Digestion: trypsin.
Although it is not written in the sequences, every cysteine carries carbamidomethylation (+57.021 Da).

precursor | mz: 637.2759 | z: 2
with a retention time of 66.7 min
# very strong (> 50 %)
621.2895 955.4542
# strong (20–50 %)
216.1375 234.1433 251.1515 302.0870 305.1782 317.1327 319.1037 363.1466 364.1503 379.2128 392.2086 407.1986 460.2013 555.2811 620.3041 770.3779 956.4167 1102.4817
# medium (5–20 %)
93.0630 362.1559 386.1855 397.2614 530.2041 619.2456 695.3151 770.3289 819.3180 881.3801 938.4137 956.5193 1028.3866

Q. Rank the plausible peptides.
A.
1. GNM[Oxidation]GQTNYSASK 99%

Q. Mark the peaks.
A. [(234.14, "y2"), (305.18, "y3"), (392.21, "y4"), (555.28, "y5"), (770.38, "y7"), (955.45, "y9"), (1102.48, "y10"), (319.10, "b3"), (216.14, "y2-18"), (938.41, "y9-17")]

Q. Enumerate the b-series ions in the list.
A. b3.

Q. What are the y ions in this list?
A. y2, y3, y4, y5, y7, y9 and y10.